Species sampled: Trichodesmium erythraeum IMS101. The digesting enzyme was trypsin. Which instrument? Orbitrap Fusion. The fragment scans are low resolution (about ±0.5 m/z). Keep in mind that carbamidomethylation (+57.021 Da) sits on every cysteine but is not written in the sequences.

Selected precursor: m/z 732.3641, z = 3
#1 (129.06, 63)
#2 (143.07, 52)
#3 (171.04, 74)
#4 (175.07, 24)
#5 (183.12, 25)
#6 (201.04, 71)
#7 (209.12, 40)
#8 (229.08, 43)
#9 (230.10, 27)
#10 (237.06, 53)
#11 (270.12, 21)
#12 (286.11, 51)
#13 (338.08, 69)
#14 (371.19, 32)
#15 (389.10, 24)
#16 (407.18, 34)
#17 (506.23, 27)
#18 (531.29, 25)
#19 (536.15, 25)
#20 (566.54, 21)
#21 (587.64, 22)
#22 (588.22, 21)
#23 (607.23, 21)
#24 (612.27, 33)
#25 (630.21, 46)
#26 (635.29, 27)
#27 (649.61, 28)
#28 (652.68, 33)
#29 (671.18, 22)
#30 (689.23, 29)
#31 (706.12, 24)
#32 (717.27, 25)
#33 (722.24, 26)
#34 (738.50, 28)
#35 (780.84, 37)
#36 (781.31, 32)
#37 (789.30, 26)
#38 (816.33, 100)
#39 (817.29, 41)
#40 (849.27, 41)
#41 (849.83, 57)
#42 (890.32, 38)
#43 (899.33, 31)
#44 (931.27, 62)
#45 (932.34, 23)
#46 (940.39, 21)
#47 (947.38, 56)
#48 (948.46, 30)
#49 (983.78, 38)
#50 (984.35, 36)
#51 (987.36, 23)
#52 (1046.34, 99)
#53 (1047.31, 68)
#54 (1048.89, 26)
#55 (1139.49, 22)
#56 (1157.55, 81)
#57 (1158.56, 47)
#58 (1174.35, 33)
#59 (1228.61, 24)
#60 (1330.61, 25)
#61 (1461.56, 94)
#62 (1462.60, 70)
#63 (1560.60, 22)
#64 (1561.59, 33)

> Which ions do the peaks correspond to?
175.07 y1 | 338.08 y2 | 630.21 y4 | 816.33 y5 | 931.27 y6 | 1046.34 y7 | 1174.35 y8 | 587.64 y8 2+ | 1461.56 y11 | 1560.60 y12 | 780.84 y12 2+ | 849.83 y13 2+ | 899.33 y14 2+ | 983.78 y16 2+ | 1048.89 y17 2+ | 229.08 b2 | 286.11 b3 | 635.29 b6 | 722.24 y11-H2O 2+ | 717.27 b7-NH3 | 201.04 a2 | 607.23 a6 | 566.54 y13 3+ or b11-H2O 2+ | 817.29 y5 iso1 | 932.34 y6 iso1 | 1047.31 y7 iso1 | 1462.60 y11 iso1

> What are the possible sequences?
VEGLVHVSSLKDDWYEYR
Match probability: 99%
Alternatives: -

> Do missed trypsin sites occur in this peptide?
1 found, after K11.

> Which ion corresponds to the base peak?
m/z: 816.33 | Ion: y5 | Description: the last 5 residues (WYEYR), charge 1+